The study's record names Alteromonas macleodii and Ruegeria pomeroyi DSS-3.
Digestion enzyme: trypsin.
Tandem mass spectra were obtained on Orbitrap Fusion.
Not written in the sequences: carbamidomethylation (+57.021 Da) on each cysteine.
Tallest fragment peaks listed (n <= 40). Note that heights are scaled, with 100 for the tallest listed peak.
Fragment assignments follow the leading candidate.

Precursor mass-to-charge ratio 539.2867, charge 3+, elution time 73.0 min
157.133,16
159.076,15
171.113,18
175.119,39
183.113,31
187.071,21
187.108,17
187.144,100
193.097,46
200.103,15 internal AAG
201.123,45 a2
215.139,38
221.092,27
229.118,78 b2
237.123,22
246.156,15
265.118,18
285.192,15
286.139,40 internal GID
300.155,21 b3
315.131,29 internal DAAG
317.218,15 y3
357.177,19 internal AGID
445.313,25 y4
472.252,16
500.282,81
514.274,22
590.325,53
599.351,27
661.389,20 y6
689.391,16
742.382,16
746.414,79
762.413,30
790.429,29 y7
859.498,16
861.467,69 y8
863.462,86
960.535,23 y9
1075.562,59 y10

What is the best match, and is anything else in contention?
- LDAAGIDVAETDKGLK, probability 0.99
Further peaks fit a co-eluting peptide: TLTYVPIDR (2+, m/z 539.30): y1 at 175.12, b2 at 215.14, y4 at 500.28, y5 at 599.35, y6 at 762.41, y7 at 863.46